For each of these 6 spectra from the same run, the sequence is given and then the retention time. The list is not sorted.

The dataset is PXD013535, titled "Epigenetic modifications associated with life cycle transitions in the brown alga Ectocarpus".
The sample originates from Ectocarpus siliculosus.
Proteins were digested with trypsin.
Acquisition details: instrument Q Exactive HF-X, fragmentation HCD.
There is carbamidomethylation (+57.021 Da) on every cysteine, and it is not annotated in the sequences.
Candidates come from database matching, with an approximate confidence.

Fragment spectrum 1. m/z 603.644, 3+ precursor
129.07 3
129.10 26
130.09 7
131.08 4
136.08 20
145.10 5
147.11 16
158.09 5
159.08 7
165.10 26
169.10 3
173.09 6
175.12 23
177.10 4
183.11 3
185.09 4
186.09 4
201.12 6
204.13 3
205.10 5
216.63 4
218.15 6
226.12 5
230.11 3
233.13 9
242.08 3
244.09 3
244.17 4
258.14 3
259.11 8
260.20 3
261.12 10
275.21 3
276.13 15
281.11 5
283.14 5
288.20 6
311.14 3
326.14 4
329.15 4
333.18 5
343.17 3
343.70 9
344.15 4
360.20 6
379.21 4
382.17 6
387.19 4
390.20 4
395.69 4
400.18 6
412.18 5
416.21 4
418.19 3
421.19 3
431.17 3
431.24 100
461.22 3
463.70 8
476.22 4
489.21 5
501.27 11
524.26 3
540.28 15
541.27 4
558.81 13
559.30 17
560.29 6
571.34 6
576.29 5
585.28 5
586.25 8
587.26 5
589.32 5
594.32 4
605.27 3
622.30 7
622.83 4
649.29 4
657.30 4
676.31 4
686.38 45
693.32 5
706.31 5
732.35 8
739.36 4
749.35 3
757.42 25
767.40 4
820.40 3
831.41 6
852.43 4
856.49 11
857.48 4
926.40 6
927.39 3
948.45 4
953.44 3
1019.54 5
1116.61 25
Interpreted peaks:
ion	m/z
y1-H2O	129.10
y1-NH3	130.09
immonium Y	136.08
y1	147.11
int(GAP)	226.12
int(TGA)	230.11
y4-NH3(2+)	258.14
b2-NH3	259.11
y2	275.21
b2	276.13
int(PGQ)	283.14
y6(2+)	343.70
y7(2+)	379.21
int(PGQE)	412.18
int(QSTT)	418.19
y9-H2O(2+)	501.27
int(PGQEK)	540.28
y10(2+)	558.81
y5	589.32
y11(2+)	594.32
b6-NH3	605.27
y12(2+)	622.83
y6	686.38
b7	693.32
y7	757.42
y15(2+)	767.40
y8	856.49
b9	953.44
y9	1019.54
y10	1116.61
Likeliest peptide: FQSTTGAPYVAPGQEKK
Probability: 99%
Recorded at 34.8 min

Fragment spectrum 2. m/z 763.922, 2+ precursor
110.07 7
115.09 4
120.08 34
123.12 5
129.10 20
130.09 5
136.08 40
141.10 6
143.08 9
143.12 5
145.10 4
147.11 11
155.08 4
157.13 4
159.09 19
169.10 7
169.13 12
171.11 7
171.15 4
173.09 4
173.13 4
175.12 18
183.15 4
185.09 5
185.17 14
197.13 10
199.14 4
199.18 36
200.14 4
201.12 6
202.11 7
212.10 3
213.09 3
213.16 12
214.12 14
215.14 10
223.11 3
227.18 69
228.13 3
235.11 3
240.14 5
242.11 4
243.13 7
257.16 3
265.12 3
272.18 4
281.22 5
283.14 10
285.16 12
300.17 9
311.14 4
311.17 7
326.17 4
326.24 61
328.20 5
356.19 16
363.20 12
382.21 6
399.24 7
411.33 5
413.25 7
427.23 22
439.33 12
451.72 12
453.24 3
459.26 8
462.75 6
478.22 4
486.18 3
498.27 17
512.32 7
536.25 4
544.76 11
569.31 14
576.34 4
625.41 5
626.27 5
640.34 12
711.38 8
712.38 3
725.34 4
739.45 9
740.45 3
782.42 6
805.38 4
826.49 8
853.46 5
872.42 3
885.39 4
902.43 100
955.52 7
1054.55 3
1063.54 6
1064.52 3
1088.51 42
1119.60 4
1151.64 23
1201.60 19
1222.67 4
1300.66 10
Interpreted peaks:
ion	m/z
immonium W	159.09
y1	175.12
int(IV-CO)	185.17
a2	199.18
int(PN)	212.10
int(IV)	213.16
int(NV)	214.12
b2	227.18
int(IW-CO)	272.18
int(IW)	300.17
b3	326.24
y3	363.20
int(VIW)	399.24
a4	411.33
b4	439.33
y8(2+)	451.72
y4	478.22
int(IVIW)	512.32
y9-NH3(2+)	536.25
y9(2+)	544.76
b5	625.41
y7	805.38
y8	902.43
y9	1088.51
y10	1201.60
y11	1300.66
Likeliest peptide: LIVIWPNNVDSTR
Probability: 99%
Recorded at 74.2 min

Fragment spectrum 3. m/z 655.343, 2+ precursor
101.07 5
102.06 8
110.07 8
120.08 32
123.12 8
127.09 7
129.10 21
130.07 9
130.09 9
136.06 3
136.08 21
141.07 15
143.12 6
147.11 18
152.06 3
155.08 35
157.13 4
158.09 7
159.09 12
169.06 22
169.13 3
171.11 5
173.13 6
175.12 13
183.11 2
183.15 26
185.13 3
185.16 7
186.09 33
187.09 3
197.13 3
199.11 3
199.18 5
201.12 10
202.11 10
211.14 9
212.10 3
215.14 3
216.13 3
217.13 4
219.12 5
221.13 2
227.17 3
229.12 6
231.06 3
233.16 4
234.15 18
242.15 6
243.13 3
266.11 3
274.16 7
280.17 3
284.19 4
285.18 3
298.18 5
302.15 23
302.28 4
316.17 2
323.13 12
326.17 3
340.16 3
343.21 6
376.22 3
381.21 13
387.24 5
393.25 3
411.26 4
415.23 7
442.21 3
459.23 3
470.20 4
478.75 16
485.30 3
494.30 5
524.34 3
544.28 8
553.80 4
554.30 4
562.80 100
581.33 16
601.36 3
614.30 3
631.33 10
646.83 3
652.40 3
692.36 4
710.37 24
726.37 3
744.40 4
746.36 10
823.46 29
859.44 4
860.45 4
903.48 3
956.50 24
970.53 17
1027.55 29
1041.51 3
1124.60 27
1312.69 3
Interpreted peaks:
ion	m/z
immonium E	102.06
immonium F	120.08
int(PG-CO)	127.09
y1-H2O	129.10
y1-NH3	130.09
y1	147.11
int(PG)	155.08
a2	158.09
b2-NH3	169.06
int(SL-CO)	173.13
int(SL-H2O)	183.11
b2	186.09
b2+i	187.09
int(SL)	201.12
int(NP)	212.10
int(LE-CO)	215.14
y2-H2O	216.13
y2	234.15
int(LE)	243.13
b3-NH3	266.11
int(PGF)	302.15
b4-NH3	323.13
b4	340.16
y3	381.21
int(PGFL)	415.23
b5-NH3	470.20
y4	494.30
int(PGFLE)	544.28
y10-H2O(2+)	553.80
y10-H2O(2+)+i	554.30
y10(2+)	562.80
y5	581.33
p-NH3(2+)	646.83
y6-H2O	692.36
y6	710.37
y7	823.46
y8	970.53
y9	1027.55
y10	1124.60
Likeliest peptide: ANPGFLESLFSK
Probability: 99%
Recorded at 81.3 min

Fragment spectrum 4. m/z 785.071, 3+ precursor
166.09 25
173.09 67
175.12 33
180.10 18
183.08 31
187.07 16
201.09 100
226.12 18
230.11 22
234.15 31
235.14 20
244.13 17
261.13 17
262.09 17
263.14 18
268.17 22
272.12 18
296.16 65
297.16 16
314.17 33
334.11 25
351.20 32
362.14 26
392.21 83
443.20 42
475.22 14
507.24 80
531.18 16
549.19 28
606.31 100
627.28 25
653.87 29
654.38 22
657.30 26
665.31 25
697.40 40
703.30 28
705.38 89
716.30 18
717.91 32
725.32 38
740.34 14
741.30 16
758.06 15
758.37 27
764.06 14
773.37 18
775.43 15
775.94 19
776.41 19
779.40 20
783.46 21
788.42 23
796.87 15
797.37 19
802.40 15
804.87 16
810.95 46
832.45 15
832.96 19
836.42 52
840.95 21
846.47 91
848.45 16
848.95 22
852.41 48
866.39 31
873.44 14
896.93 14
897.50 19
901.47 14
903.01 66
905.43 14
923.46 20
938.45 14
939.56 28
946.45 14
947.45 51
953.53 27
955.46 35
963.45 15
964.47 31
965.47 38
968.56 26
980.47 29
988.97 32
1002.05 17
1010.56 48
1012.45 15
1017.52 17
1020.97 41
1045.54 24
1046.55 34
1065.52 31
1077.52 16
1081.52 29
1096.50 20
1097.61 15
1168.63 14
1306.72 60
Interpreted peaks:
ion	m/z
y1	175.12
b2	187.07
int(PQA)	297.16
b3	334.11
b5	549.19
y12(2+)	653.87
y13(2+)	717.91
y14(2+)	775.43
y14(2+)+i	775.94
p-NH3(3+)	779.40
y6	783.46
y15(2+)	810.95
y16(2+)	846.47
y17(2+)	903.01
y18(2+)	953.53
y19-NH3(2+)	1002.05
y12	1306.72
Likeliest peptide: DAM[Oxidation]NTLAADKPQAAGVAKVFYR
Probability: 99%
Further peaks fit a co-eluting peptide: EALM[Oxidation]TTVHAM[Oxidation]TATQMVVDGTSK, 3+, precursor 785.37. Ions: b2 201.09, y2 234.15, b3 314.17, y4 392.21, y5 507.24, y6 606.31, y7 705.38, y8 836.42, y9 964.47, y10 1065.52
Recorded at 53.5 min

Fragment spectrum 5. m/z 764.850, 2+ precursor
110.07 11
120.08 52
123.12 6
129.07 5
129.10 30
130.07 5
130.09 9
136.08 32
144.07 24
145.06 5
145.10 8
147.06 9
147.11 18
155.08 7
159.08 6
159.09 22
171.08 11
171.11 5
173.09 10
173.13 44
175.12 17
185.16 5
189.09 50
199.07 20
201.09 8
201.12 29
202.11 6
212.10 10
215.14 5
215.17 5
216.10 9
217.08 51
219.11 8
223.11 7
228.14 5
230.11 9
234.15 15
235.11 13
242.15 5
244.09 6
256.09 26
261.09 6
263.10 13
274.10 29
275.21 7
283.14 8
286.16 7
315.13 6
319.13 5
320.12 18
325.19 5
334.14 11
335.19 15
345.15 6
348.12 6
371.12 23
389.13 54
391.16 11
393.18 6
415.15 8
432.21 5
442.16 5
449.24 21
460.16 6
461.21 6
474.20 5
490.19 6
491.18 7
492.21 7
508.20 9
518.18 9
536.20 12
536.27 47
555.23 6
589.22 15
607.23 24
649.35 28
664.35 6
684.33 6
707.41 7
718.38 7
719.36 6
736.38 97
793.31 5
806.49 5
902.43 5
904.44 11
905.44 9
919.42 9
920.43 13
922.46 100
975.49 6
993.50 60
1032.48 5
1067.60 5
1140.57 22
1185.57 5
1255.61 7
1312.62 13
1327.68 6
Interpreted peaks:
ion	m/z
immonium F	120.08
y1-H2O	129.10
y1-NH3	130.09
y1	147.11
int(TG)	159.08
immonium W	159.09
int(SL-CO)	173.13
a2	189.09
b2-H2O	199.07
int(SL)	201.12
int(NT)	216.10
b2	217.08
int(FA)	219.11
y2	234.15
int(DF-CO)	235.11
b3-H2O	256.09
int(DF)	263.10
b3	274.10
int(GDF)	320.12
int(DFA)	334.14
y3	335.19
int(AWS)	345.15
b4-H2O	371.12
b4	389.13
int(GDFA)	391.16
y4-NH3	432.21
y4	449.24
a5	508.20
b5-H2O	518.18
b5	536.20
y5	536.27
b6-H2O	589.22
b6	607.23
y6	649.35
y7-H2O	718.38
y7-NH3	719.36
y7	736.38
b7	793.31
y8-H2O	904.44
y8-NH3	905.44
y8	922.46
y9-H2O	975.49
y9	993.50
y10	1140.57
y11	1255.61
y12	1312.62
Likeliest peptide: DTGDFAWSLSNTSK
Probability: 99%
Recorded at 68.5 min

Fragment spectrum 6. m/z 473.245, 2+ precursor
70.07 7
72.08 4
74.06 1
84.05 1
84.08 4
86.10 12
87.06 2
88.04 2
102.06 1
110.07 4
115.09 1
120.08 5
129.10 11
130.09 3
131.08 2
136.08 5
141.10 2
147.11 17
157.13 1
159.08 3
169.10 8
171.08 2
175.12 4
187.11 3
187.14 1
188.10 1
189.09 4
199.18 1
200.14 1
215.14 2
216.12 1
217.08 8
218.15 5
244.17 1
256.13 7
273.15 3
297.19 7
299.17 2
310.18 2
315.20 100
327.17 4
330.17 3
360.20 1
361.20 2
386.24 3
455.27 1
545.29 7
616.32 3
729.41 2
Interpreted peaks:
ion	m/z
immonium P	70.07
immonium E-H2O	84.05
immonium L/I	86.10
immonium E	102.06
y1	175.12
a2	189.09
b2	217.08
y4(2+)	273.15
b3	330.17
y4	545.29
y5	616.32
y6	729.41
Likeliest peptide: SELAPLCR
Probability: 98%
Recorded at 39.8 min